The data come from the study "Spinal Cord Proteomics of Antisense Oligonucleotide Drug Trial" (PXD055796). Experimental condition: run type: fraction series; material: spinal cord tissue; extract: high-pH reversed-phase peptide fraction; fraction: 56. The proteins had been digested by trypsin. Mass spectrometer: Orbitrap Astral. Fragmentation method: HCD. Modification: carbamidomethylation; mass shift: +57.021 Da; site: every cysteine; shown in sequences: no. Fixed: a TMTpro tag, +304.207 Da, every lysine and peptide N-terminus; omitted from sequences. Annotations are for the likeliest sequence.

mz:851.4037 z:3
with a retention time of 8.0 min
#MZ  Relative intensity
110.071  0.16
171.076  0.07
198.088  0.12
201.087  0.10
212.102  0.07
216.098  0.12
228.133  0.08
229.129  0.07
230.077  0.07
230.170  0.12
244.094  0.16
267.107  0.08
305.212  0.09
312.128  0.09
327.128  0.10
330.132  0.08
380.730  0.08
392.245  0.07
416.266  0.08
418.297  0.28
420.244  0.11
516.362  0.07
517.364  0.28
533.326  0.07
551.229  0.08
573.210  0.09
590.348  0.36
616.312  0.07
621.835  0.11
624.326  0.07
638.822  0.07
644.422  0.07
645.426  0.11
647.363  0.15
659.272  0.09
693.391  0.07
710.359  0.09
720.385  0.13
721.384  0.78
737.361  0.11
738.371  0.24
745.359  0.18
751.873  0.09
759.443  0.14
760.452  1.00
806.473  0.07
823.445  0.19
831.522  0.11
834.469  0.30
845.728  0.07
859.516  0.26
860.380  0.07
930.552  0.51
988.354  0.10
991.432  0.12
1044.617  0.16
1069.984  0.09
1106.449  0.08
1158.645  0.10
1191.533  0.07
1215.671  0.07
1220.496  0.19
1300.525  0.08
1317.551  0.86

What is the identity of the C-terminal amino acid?
R = arginine.

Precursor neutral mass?
The neutral mass is 2551.189 Da, from (m/z − 1.00728) × 3.

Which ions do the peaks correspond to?
y11 at 1317.551 | b4 at 721.384 | b3 at 590.348 | b5 at 834.469 | y10 at 1220.496 | y6 at 745.359 | y8 at 991.432 | b1 at 420.244 | int(PND) at 327.128 | intact tag at 305.212 | y11^2 at 659.272 | y9 at 1106.449 | y11-NH3 at 1300.525 | y7 at 860.380 | b2 at 533.326 | y5 at 616.312 | prec-NH3^3 at 845.728 | a4 at 693.391 | a5 at 806.473 | y2-NH3 at 229.129 | a1 at 392.245

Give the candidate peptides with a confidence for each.
DIGMLNTSVPNDMDEQQNAR (prob. 99%)

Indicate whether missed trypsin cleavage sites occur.
No missed cleavages.

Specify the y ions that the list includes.
y5, y6, y7, y8, y9, y10 and y11.

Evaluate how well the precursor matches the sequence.
A theoretical m/z of 851.4062 puts the error at -2.9 ppm.